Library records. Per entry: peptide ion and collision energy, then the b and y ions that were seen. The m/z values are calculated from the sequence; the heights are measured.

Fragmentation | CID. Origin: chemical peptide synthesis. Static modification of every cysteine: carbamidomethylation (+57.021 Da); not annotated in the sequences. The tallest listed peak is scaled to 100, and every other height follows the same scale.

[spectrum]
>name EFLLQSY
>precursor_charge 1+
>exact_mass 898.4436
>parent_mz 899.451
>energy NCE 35
mz           Int.         assignment
======================================
718.377      100.0        b(6)
631.345      47.0         b(5)
390.202      15.0         b(3)
503.286      15.0         b(4)
397.172      14.0         y(3)
623.340      11.0         y(5)
510.256      9.0          y(4)
277.118      3.0          b(2)

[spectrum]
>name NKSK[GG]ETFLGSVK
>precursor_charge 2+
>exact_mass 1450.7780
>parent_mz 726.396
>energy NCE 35
mz           Int.         assignment
======================================
669.375      100.0        y(11)++
1209.647     95.0         y(10)
701.358      42.0         b(5)
880.477      39.0         y(8)
751.435      33.0         y(7)
650.387      30.0         y(6)
1122.615     26.0         y(9)
390.235      25.0         y(4)
1062.558     22.0         b(8)
503.319      18.0         y(5)
243.145      17.0         b(2)
572.315      16.0         b(4)
653.344      16.0         b(11)++
1305.680     16.0         b(11)
330.177      12.0         b(3)
802.405      12.0         b(6)
949.474      12.0         b(7)
603.809      11.0         b(10)++
605.327      11.0         y(10)++
531.783      9.0          b(8)++
1119.579     9.0          b(9)
1206.611     8.0          b(10)
475.241      5.0          b(7)++
560.293      5.0          b(9)++
246.181      4.0          y(2)
401.706      3.0          b(6)++
440.742      3.0          y(8)++
333.213      2.0          y(3)
325.697      1.0          y(6)++

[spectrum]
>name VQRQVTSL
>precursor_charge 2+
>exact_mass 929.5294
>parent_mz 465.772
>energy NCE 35
mz           Int.         assignment
======================================
712.410      100.0        b(6)
611.362      91.0         b(5)
219.134      61.0         y(2)
400.225      43.0         b(7)++
703.410      38.0         y(6)
320.182      34.0         y(3)
228.134      14.0         b(2)
356.709      14.0         b(6)++
799.442      14.0         b(7)
384.235      12.0         b(3)
512.294      11.0         b(4)
416.238      6.0          y(7)++
547.309      6.0          y(5)
419.250      4.0          y(4)
831.468      3.0          y(7)
306.185      2.0          b(5)++
132.102      1.0          y(1)

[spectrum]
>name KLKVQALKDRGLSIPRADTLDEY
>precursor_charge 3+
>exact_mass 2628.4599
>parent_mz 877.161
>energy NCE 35
mz           Int.         assignment
======================================
1130.600     100.0        y(20)++
1194.648     78.4         y(21)++
995.600      51.3         b(18)++
803.415      44.6         y(14)++
1081.066     36.5         y(19)++
1251.190     36.5         y(22)++
1160.179     29.7         b(21)++
981.518      23.0         y(17)++
696.854      21.6         y(12)++
860.929      18.9         y(15)++
1017.037     17.6         y(18)++
1224.700     17.6         b(22)++
775.991      16.2         b(14)++
1079.500     14.9         y(9)
924.976      12.2         y(16)++
1024.651     12.2         b(9)
675.933      9.5          b(12)++
1102.666     9.5          b(20)++
668.445      8.1          b(6)
826.346      8.1          y(7)
640.282      6.8          y(5)
781.529      6.8          b(7)
1279.616     6.8          y(11)
590.880      5.4          b(10)++
902.568      5.4          b(16)++
938.086      5.4          b(17)++
1449.722     5.4          y(13)
370.281      4.1          b(3)
469.350      4.1          b(4)
755.309      4.1          y(6)
982.448      4.1          y(8)
491.727      2.7          y(8)++
539.235      2.7          y(4)
540.254      2.7          y(9)++
597.408      2.7          b(5)
619.391      2.7          b(11)++
719.449      2.7          b(13)++
824.517      2.7          b(15)++
909.624      2.7          b(8)
1192.584     2.7          y(10)
1605.823     2.7          y(14)
311.124      1.4          y(2)
426.151      1.4          y(3)
725.365      1.4          y(13)++
1046.124     1.4          b(19)++

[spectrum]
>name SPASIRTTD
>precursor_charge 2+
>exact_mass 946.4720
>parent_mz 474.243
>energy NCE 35
mz           Int.         assignment
======================================
430.727      100.0        y(8)++
692.357      90.0         y(6)
763.394      81.0         y(7)
605.325      60.0         y(5)
407.725      57.0         b(8)++
492.241      52.0         y(4)
256.129      37.0         b(3)
456.245      37.0         b(5)
185.092      33.0         b(2)
382.201      24.0         y(7)++
343.161      22.0         b(4)
612.346      14.0         b(6)
713.394      11.0         b(7)
357.201      10.0         b(7)++
235.092      6.0          y(2)
336.140      6.0          y(3)
346.682      5.0          y(6)++
814.442      5.0          b(8)
306.677      3.0          b(6)++
860.447      2.0          y(8)

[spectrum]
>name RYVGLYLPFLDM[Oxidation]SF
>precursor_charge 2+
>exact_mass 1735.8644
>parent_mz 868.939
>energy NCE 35
mz           Int.         assignment
======================================
752.409      100.0        b(6)
872.386      95.5         y(7)
985.470      61.4         y(8)
1222.698     45.5         b(10)
786.400      36.4         b(13)++
589.346      31.8         b(5)
1109.614     31.8         b(9)
1148.533     22.7         y(9)
515.181      15.9         y(4)
628.265      15.9         y(5)
1337.725     11.4         b(11)
419.240      9.1          b(3)
742.884      9.1          b(12)++
1318.639     9.1          y(11)
400.154      6.8          y(3)
775.333      6.8          y(6)
476.262      4.5          b(4)
962.546      4.5          b(8)
1417.707     2.3          y(12)
1484.761     2.3          b(12)

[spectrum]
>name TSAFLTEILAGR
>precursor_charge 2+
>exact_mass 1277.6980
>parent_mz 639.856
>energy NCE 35
mz           Int.         assignment
======================================
759.436      100.0        y(7)
303.178      61.0         y(3)
621.324      57.0         b(6)
872.520      53.0         y(8)
416.262      49.0         y(4)
658.388      38.0         y(6)
976.535      36.0         b(9)
529.346      31.0         y(5)
232.140      29.0         y(2)
1047.572     28.0         b(10)
520.277      25.0         b(5)
863.451      23.0         b(8)
1019.588     23.0         y(9)
1090.625     15.0         y(10)
407.193      13.0         b(4)
750.367      9.0          b(7)
545.816      8.0          y(10)++
260.124      7.0          b(3)
510.298      5.0          y(9)++
436.764      4.0          y(8)++
1104.594     4.0          b(11)
380.222      3.0          y(7)++
589.332      2.0          y(11)++
189.087      1.0          b(2)

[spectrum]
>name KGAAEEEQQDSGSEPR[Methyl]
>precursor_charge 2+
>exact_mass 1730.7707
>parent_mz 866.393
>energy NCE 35
mz           Int.         assignment
======================================
646.315      100.0        y(6)
1086.470     78.0         b(10)
1446.598     68.0         b(14)
286.187      52.0         y(2)
1146.502     40.0         y(10)
1275.545     34.0         y(11)
1017.460     33.0         y(9)
761.342      32.0         y(7)
889.401      26.0         y(8)
715.326      20.0         b(7)
559.283      18.0         y(5)
843.384      16.0         b(8)
971.443      13.0         b(9)
1404.587     13.0         y(12)
586.283      11.0         b(6)
802.345      11.0         y(15)++
1475.625     11.0         y(13)
457.241      9.0          b(5)
1603.683     8.0          y(15)
1173.502     7.0          b(11)
328.198      5.0          b(4)
502.262      4.0          y(4)
587.255      4.0          b(11)++
1317.555     4.0          b(13)
415.230      3.0          y(3)
1230.523     3.0          b(12)
257.161      1.0          b(3)
422.196      1.0          b(8)++
773.834      1.0          y(14)++
1543.651     1.0          b(15)
1546.662     1.0          y(14)

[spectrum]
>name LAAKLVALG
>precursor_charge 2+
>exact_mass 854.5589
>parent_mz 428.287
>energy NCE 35
mz           Int.         assignment
======================================
390.771      100.0        b(8)++
667.450      51.0         b(7)
671.445      35.0         y(7)
596.413      20.0         b(6)
185.128      19.0         b(2)
189.123      11.0         y(2)
260.160      7.0          y(3)
334.229      5.0          b(7)++
742.482      4.0          y(8)
384.261      3.0          b(4)
497.345      3.0          b(5)
600.408      3.0          y(6)
780.534      3.0          b(8)
359.229      2.0          y(4)
256.166      1.0          b(3)
472.313      1.0          y(5)

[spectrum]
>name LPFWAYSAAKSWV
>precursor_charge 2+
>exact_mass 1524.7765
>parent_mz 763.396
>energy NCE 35
mz           Int.         assignment
======================================
704.856      100.0        b(12)++
911.462      44.0         y(8)
982.499      36.0         y(9)
748.399      27.0         y(7)
706.854      25.0         y(12)++
1135.594     25.0         b(10)
1007.499     23.0         b(9)
1222.625     23.0         b(11)
615.329      19.0         b(5)
661.367      19.0         y(6)
590.330      18.0         y(5)
1168.579     17.0         y(10)
519.293      16.0         y(4)
544.292      16.0         b(4)
658.327      14.0         y(11)++
778.392      14.0         b(6)
1315.647     13.0         y(11)
865.424      12.0         b(7)
936.461      12.0         b(8)
611.816      8.0          b(11)++
304.166      7.0          y(2)
391.198      7.0          y(3)
358.213      6.0          b(3)
568.300      5.0          b(10)++
374.703      2.0          y(7)++
584.793      1.0          y(10)++

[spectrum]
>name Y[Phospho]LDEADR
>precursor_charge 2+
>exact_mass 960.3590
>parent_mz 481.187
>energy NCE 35
mz           Int.         assignment
======================================
605.253      100.0        y(5)
357.121      45.0         b(2)
472.148      31.0         b(3)
361.183      23.0         y(3)
490.226      20.0         y(4)
290.146      13.0         y(2)
601.191      12.0         b(4)
672.228      8.0          b(5)
787.255      6.0          b(6)
175.119      5.0          y(1)
718.337      2.0          y(6)